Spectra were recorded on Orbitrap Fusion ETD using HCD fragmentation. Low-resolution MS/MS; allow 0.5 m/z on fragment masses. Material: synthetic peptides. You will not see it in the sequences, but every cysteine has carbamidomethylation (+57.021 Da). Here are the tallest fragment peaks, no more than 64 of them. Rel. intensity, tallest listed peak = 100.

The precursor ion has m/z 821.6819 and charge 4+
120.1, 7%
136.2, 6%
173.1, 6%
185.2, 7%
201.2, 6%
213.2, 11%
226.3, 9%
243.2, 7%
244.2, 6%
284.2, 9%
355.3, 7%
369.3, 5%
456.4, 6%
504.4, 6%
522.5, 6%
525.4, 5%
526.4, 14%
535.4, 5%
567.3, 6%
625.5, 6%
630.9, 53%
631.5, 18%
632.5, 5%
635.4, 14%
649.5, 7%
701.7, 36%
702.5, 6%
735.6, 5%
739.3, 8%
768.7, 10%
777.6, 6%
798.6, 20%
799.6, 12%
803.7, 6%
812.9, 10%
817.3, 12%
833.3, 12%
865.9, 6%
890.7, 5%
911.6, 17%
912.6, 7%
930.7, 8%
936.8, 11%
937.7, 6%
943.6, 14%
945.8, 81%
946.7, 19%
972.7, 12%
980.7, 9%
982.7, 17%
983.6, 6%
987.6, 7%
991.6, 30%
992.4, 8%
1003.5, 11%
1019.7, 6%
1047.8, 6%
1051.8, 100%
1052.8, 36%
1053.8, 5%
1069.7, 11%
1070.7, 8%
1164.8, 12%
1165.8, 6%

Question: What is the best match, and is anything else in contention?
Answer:
* AEIAHLYIASLPDPQEATACLELKFNQIK: 0.99

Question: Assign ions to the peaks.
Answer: 1051.8 y18++ | 945.8 y16++ | 630.9 y16+++ | 701.7 y18+++ | 798.6 b7 | 631.5 y5-H2O or b12-H2O++ | 911.6 b8 | 982.7 b9 | 635.4 b6 | 817.3 prec-H2O++++ | 1164.8 b11-H2O | 799.6 b7 13C | 833.3 y14++ | 1069.7 b10 | 936.8 y16-H2O++ | 1003.5 y17++ | 768.7 y13++ | 739.3 y19+++ | 1070.7 b10 13C | 649.5 y5 | 987.6 b19-H2O++ | 120.1 immonium F | 912.6 b8 13C | 1019.7 y8 | 1165.8 b11-H2O 13C | 504.4 b5-H2O | 201.2 b2 | 456.4 b8++ | 777.6 y6 | 983.6 b9 13C | 136.2 immonium Y | 173.1 a2 | 522.5 b5 | 535.4 b10++ | 890.7 y7